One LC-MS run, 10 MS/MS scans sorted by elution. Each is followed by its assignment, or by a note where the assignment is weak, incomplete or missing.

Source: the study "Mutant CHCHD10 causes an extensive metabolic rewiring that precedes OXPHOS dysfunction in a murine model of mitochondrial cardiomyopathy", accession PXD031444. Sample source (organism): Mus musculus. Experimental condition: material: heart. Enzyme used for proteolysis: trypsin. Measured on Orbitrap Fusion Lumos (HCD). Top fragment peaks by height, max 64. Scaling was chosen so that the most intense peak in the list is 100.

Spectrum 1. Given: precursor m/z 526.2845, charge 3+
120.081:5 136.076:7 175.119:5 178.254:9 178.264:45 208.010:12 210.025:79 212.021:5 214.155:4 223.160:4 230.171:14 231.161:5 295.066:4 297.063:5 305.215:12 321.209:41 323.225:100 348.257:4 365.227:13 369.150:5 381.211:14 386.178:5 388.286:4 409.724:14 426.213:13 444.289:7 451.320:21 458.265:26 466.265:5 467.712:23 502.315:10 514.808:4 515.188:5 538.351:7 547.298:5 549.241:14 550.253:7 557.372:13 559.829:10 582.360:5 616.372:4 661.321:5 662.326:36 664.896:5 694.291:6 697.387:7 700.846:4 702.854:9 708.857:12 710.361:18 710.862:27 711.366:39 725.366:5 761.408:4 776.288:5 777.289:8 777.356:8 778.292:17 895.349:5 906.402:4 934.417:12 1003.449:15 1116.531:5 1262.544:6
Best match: [TMTpro]-RLPEDLYND[Dehydrated]R (prob. 85%); alternatively anything else (prob. 15%)
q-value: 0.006; Order not shown by the fragments: N8-D9
Ion assignments:
  136.076 imm(Y)
  175.119 y(1)
  231.161 b(1)(2+)
  305.215 whole tag
  369.150 y(3)-NH3
  386.178 y(3)
  458.265 b(5)(2+)
  514.808 b(6)(2+)
  549.241 y(4)
  550.253 y(9)-NH3(2+)
  557.372 b(2)-NH3
  662.326 y(5)
  777.356 y(6)
  906.402 y(7)
  1003.449 y(8)
  1116.531 y(9)

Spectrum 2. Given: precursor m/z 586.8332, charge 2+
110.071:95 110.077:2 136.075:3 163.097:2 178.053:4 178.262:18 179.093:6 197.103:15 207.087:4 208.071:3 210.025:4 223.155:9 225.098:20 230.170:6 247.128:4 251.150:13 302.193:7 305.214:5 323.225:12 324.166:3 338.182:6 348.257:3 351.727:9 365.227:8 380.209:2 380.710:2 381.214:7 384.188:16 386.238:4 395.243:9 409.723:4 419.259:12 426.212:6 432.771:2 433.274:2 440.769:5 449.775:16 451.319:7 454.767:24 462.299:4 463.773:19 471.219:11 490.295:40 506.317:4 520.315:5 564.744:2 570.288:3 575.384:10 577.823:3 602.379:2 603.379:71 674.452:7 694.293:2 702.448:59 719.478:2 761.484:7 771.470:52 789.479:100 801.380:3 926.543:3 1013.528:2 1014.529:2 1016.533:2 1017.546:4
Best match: [TMTpro]-NALVSHLD (prob. 99%)
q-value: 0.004; Order not shown by the fragments: none
Ion assignments:
  110.071 imm(H)
  197.103 SH-CO internal
  207.087 SH-H2O internal
  223.155 HL-CO internal
  225.098 SH internal
  247.128 y(2)
  251.150 HL internal
  305.214 whole tag
  324.166 VSH internal
  338.182 SHL internal
  384.188 y(3)
  419.259 b(1)
  454.767 b(6)-H2O(2+)
  462.299 a(2)
  463.773 b(6)(2+)
  471.219 y(4)
  490.295 b(2)
  520.315 b(7)(2+)
  570.288 y(5)
  575.384 a(3)
  577.823 prec-H2O(2+)
  603.379 b(3)
  674.452 a(4)
  702.448 b(4)
  761.484 a(5)
  771.470 b(5)-H2O
  789.479 b(5)
  926.543 b(6)

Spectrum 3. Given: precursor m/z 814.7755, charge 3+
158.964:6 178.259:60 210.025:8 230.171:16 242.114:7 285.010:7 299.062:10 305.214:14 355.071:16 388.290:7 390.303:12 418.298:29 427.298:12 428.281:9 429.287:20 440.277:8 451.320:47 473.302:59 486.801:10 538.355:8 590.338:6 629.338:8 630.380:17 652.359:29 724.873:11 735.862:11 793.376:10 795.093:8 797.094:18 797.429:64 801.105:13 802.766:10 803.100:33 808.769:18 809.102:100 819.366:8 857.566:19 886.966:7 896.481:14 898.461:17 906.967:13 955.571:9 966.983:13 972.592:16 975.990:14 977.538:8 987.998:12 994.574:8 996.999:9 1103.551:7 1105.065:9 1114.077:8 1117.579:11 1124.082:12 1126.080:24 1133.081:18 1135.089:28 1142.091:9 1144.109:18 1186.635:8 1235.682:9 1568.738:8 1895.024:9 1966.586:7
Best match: [TMTpro]-IPDGERVDFDDIHRK[TMTpro], carrying a sodium ion in place of a proton (+21.982 Da) at an undetermined site (prob. 40%); alternatively anything else (prob. 60%)
Ion assignments:
  305.214 whole tag
  390.303 a(1)
  418.298 b(1)
  429.287 y(4)(2+)
  451.320 y(1)
  486.801 y(5)(2+)
  630.380 b(3)
  735.862 b(10)(2+)
  793.376 b(11)(2+)
  808.769 prec-H2O(3+)
  809.102 prec-NH3(3+)
  857.566 y(4)
  898.461 y(12)-NH3(2+)
  906.967 y(12)(2+)
  955.571 y(5)-NH3
  972.592 y(5)
  1186.635 b(8)

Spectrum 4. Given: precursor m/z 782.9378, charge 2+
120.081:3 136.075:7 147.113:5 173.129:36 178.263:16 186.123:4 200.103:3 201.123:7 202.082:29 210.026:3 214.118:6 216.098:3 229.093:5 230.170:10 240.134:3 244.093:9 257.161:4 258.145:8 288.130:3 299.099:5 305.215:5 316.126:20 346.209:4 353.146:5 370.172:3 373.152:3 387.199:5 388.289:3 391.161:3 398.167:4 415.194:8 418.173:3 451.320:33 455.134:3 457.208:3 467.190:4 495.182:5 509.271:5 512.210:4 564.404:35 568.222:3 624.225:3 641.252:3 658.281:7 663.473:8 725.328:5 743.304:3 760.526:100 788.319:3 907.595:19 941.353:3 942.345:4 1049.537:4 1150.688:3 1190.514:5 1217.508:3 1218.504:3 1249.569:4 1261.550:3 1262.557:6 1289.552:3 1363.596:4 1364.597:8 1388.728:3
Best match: SNNVNEFPVLK[TMTpro] (prob. 99%)
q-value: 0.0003; Order not shown by the fragments: S1-N2, N5-E6
Ion assignments:
  120.081 imm(F)
  186.123 NV-CO internal
  202.082 b(2)
  214.118 NV internal
  216.098 NE-CO internal
  229.093 NN internal
  244.093 NE internal
  288.130 a(3)
  299.099 b(3)-NH3
  305.215 whole tag
  316.126 b(3)
  373.152 NEF-H2O internal
  387.199 a(4)
  391.161 NEF internal
  398.167 b(4)-NH3
  415.194 b(4)
  451.320 y(1)
  457.208 NVNE internal
  512.210 b(5)-NH3
  564.404 y(2)
  641.252 b(6)-NH3
  658.281 b(6)
  663.473 y(3)
  760.526 y(4)
  788.319 b(7)-NH3
  907.595 y(5)
  1150.688 y(7)

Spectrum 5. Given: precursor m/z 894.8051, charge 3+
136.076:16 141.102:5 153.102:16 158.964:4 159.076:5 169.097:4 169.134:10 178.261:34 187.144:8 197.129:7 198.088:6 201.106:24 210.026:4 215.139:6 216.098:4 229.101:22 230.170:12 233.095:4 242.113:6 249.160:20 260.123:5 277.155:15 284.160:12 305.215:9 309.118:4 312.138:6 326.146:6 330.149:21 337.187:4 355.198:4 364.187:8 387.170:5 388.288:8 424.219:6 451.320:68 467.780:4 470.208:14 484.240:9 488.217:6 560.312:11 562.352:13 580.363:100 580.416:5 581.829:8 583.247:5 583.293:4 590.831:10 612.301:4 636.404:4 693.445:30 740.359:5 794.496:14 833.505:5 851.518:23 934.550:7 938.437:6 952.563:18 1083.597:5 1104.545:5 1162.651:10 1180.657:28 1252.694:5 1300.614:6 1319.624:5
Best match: YLSPVSAEGAQGGTIAPMTGTIEK[TMTpro] (prob. 90%)
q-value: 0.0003; Order not shown by the fragments: Y1-L2, P4-V5, S6-A16
Ion assignments:
  136.076 imm(Y)
  141.102 AP-CO internal
  159.076 SA internal
  169.097 AP internal
  169.134 PV-CO internal
  187.144 TI-CO internal
  197.129 PV internal
  198.088 GGT-H2O internal
  201.106 PM-CO internal
  215.139 TI internal
  216.098 GGT internal
  229.101 PM internal
  233.095 MT internal
  242.113 TGT-H2O internal
  249.160 a(2)
  260.123 TGT internal
  277.155 b(2)
  284.160 SPV internal
  305.215 whole tag
  312.138 PMT-H2O internal
  330.149 PMT internal
  355.198 PVSA internal
  364.187 b(3)
  387.170 PMTG internal
  451.320 y(1)
  467.780 y(6)-H2O(2+)
  484.240 PVSAE internal
  488.217 PMTGT internal
  560.312 b(5)
  562.352 y(2)-H2O
  580.363 y(2)
  581.829 y(8)-H2O(2+)
  590.831 y(8)(2+)
  693.445 y(3)
  794.496 y(4)
  833.505 y(5)-H2O
  851.518 y(5)
  934.550 y(6)-H2O
  952.563 y(6)
  1083.597 y(7)
  1162.651 y(8)-H2O
  1180.657 y(8)
  1300.614 b(14)-H2O

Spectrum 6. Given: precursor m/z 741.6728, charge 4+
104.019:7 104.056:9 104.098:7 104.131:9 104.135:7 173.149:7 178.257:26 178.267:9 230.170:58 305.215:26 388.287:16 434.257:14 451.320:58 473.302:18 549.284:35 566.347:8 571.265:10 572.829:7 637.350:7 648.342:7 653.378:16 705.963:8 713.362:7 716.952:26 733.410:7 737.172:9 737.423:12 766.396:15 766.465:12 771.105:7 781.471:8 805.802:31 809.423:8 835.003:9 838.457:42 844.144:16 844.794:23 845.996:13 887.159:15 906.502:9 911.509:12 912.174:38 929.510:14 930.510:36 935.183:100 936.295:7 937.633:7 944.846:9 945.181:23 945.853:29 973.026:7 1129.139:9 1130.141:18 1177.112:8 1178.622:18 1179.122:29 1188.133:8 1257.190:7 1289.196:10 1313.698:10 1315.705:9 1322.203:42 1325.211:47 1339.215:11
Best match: [TMTpro]-EDK[TMTpro]YEEEIK[TMTpro]VLSDK[TMTpro] with a sodium ion in place of a proton (+21.982 Da) (unlocalised) (prob. 90%)
Ion assignments:
  305.215 whole tag
  434.257 b(1)
  451.320 y(1)
  549.284 b(2)
  566.347 y(2)
  572.829 b(4)(2+)
  637.350 b(5)(2+)
  653.378 y(3)
  705.963 y(7)(2+)
  733.410 b(10)(3+)
  737.172 prec-H2O(4+)
  737.423 prec-NH3(4+)
  766.465 y(4)
  771.105 b(11)(3+)
  781.471 y(8)(2+)
  805.802 y(12)(3+)
  838.457 b(13)(3+)
  844.144 y(13)(3+)
  845.996 y(9)(2+)
  1257.190 b(13)(2+)

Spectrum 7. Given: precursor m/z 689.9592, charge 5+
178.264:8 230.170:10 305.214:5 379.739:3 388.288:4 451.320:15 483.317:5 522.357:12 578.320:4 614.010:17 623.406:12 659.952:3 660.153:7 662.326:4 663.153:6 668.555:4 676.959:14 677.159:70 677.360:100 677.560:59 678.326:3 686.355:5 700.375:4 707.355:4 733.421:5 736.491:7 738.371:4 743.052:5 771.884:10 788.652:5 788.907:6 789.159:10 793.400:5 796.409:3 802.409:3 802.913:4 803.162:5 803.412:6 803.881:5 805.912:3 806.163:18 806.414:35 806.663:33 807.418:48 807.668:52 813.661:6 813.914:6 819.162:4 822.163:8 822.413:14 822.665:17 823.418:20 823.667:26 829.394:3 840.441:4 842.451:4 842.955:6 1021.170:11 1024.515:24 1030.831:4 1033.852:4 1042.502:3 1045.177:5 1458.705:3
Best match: [TMTpro]-VK[TMTpro]EMTERLEDEEEM[Oxidation]NAELTAK[TMTpro] and a sodium ion in place of a proton (+21.982 Da), position not fixed by the fragments (prob. 20%); alternatively [TMTpro]-VK[TMTpro]EM[Oxidation]TERLEDEEEMNAELTAK[TMTpro] with a sodium ion in place of a proton (+21.982 Da) (unlocalised) (prob. 20%); alternatively anything else (prob. 60%)
Too few site-determining ions to place the modification firmly.
Ion assignments for the leading candidate:
  305.214 whole tag
  451.320 y(1)
  483.317 b(3)(2+)
  522.357 y(2)
  614.010 b(10)(3+)
  623.406 y(3)
  677.159 prec-CH4SO(5+)
  677.360 prec-CH4SO(5+) 13C
  677.560 prec-CH4SO(5+) 13C2
  686.355 prec-H2O(5+)
  733.421 b(7)-NH3(2+)
  736.491 y(4)
  743.052 b(13)(3+)
  771.884 y(11)-CH4SO(2+)
  803.881 y(11)(2+)

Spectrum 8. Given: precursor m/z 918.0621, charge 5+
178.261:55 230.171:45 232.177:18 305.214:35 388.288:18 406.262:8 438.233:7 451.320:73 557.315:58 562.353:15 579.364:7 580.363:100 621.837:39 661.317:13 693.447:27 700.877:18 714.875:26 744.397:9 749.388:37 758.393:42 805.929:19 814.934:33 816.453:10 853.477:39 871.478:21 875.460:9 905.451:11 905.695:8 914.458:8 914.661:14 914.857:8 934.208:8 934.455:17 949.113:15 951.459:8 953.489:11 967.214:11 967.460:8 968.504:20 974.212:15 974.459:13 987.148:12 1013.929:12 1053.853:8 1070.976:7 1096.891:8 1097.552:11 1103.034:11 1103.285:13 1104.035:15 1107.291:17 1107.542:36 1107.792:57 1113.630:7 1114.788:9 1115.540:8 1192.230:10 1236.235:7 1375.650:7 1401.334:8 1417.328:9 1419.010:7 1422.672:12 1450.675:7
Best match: [TMTpro]-TK[TMTpro]C[Carbamidomethyl]DEWSIISEGK[TMTpro]IEC[Carbamidomethyl]ESAETTEDC[Carbamidomethyl]IEK[TMTpro] with a sodium ion in place of a proton (+21.982 Da); the site is not settled (prob. 90%)
Ion assignments:
  305.214 whole tag
  406.262 b(1)
  451.320 y(1)
  557.315 b(4)(2+)
  562.353 y(2)-H2O
  580.363 y(2)
  621.837 b(5)(2+)
  661.317 y(8)(2+)
  693.447 y(3)
  714.875 b(6)(2+)
  749.388 b(7)-H2O(2+)
  758.393 b(7)(2+)
  805.929 b(8)-H2O(2+)
  814.934 b(8)(2+)
  816.453 b(13)(3+)
  853.477 y(4)
  871.478 b(9)(2+)
  914.458 prec-H2O(5+)
  914.661 prec-NH3(5+)
  914.857 prec-NH3(5+) 13C
  949.113 y(19)(3+)
  968.504 y(5)
  1013.929 y(14)(2+)
  1113.630 b(4)
  1115.540 y(23)(3+)
  1450.675 y(9)

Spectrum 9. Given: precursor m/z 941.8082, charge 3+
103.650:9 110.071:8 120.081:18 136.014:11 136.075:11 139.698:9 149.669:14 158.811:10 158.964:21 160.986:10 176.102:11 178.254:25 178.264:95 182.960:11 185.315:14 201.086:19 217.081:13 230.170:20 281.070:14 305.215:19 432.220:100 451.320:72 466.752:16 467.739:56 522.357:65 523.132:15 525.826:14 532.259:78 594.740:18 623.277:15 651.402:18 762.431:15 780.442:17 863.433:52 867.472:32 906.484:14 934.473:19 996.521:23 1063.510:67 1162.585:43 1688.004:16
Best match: [TMTpro]-NH[Oxidation]YQAEVFSVNFAESEEAK[TMTpro] (prob. 70%); alternatively anything else (prob. 30%)
Ion assignments:
  110.071 imm(H)
  120.081 imm(F)
  136.075 imm(Y)
  201.086 AE internal
  217.081 ES internal
  305.215 whole tag
  432.220 b(4)(2+)
  451.320 y(1)
  467.739 b(5)(2+)
  522.357 y(2)
  532.259 b(6)(2+)
  651.402 y(3)
  762.431 y(4)-H2O
  780.442 y(4)
  863.433 b(4)
  867.472 y(5)
  934.473 b(5)
  996.521 y(6)
  1063.510 b(6)
  1162.585 b(7)

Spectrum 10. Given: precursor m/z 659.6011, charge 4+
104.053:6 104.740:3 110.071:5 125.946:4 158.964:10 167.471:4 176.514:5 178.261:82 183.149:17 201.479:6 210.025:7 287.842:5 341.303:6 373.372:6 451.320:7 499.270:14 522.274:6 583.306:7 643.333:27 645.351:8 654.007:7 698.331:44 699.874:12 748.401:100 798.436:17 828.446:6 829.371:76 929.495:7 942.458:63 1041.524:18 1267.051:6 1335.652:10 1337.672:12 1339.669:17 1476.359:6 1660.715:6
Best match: [TMTpro]-YDDMLVVPIIENTPEEK[TMTpro] with a sodium ion in place of a proton (+21.982 Da) (unlocalised) (prob. 90%)
Ion assignments:
  104.053 imm(M)
  451.320 y(1)
  522.274 y(6)(2+)
  583.306 b(2)
  643.333 y(8)(2+)
  698.331 b(3)
  699.874 y(9)(2+)
  748.401 y(10)(2+)
  828.446 y(4)
  829.371 b(4)
  929.495 y(5)
  942.458 b(5)
  1041.524 b(6)